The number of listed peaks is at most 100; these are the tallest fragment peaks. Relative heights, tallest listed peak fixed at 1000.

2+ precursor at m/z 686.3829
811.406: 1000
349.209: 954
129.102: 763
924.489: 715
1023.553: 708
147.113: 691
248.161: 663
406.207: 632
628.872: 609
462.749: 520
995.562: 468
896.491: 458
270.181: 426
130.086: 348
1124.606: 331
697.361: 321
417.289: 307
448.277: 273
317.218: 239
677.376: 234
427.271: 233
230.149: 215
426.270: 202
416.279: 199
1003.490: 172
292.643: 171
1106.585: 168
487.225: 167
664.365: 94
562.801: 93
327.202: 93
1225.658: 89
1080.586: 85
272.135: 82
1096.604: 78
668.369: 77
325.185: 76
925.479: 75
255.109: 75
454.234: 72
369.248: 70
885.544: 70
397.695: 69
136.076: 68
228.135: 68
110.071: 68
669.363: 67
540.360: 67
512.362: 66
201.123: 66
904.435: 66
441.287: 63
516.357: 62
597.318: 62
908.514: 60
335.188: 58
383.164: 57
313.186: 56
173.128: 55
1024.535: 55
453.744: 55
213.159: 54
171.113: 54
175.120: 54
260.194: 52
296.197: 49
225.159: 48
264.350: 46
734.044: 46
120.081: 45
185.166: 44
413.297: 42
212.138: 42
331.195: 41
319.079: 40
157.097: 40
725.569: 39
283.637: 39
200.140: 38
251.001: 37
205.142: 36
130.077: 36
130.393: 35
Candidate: DRQSPINIVTTK
Assignment confidence: 99%
Mods: none; Elemental formula: C58H102N18O20; Calculated mass: 1370.7518 Da; Protein match: Carbonic anhydrase 4 (CA4, P22748); Residues: 49-60; Taxon: Homo sapiens
Fragment assignments:
- 811.41: b7
- 349.21: y3
- 129.10: y1-H2O
- 924.49: b8
- 1023.55: b9
- 147.11: y1
- 248.16: y2
- 406.21: b7(2+)
- 628.87: y11(2+)
- 462.75: b8(2+)
- 995.56: a9
- 896.49: a8
- 130.09: y1-NH3
- 1124.61: b10
- 697.36: b6
- 448.28: y4
- 677.38: p-H2O(2+)
- 230.15: y2-H2O
- 1106.59: b10-H2O
- 487.23: b4
- 562.80: b10(2+)
- 327.20: int(NIV)
- 1225.66: b11
- 272.14: b2
- 1096.60: a10
- 325.19: int(PIN)
- 255.11: b2-NH3
- 454.23: b8-NH3(2+)
- 885.54: y8
- 397.70: b7-NH3(2+)
- 228.14: int(IN)
- 669.36: a6
- 201.12: int(VT)
- 383.16: b3-NH3
- 173.13: int(VT-CO)
- 453.74: b8-H2O(2+)
- 213.16: int(IV)
- 185.17: int(IV-CO)
- 331.20: y3-H2O
- 200.14: int(IN-CO)

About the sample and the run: Sample source (organism): Homo sapiens. Experimental condition: run type: fraction series; material: kidney cortex biopsy, pooled; fraction: gel slice 17. The peptides come from proteins digested with trypsin. The experiment used Q Exactive HF as its mass spectrometer.